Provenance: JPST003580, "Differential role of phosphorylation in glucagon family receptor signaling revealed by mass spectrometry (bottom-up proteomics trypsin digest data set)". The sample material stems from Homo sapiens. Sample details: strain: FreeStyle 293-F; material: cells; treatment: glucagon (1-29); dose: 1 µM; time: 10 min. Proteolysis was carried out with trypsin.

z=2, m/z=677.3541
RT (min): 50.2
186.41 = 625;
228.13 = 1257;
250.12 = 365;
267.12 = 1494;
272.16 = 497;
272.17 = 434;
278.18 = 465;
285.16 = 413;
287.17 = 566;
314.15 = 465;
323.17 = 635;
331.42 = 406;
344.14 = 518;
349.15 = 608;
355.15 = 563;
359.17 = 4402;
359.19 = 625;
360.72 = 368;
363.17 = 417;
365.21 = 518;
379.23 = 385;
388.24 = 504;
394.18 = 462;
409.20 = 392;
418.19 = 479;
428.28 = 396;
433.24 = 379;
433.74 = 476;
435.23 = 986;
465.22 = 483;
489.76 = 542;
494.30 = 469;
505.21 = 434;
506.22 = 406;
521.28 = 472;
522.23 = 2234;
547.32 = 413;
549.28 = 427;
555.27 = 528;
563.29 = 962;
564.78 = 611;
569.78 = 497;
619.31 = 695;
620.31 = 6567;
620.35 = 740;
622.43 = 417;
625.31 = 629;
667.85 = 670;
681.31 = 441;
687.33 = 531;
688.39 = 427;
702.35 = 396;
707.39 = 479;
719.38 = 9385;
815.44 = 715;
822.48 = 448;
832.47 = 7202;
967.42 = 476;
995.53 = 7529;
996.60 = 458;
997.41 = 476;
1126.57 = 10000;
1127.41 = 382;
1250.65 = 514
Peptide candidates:
#1 NIMYIVGQYPR | 0.99
PTMs: none
Molecular formula: C62H96N16O16S
Monoisotopic mass: 1352.6911 Da
Error: +1.9 ppm
Intensity explained: 70%
Cleavages seen: 8 of 10
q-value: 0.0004
Protein match: Exportin-1 (XPO1, O14980)
Observed mass: 1352.694 Da
Peptide ends: one end was not made by the enzyme
Explained peaks: 1126.57 y9; 719.38 y6; 995.53 y8; 832.47 y7; 620.31 y5; 359.17 b3; 522.23 b4; 228.13 b2; 435.23 y3; 563.29 y4; 815.44 y7-NH3; 349.15 internal GQY; 489.76 y8-NH3++; 555.27 y9-NH3++; 521.28 internal IMYI; 272.17 y2; 505.21 b4-NH3; 702.35 y6-NH3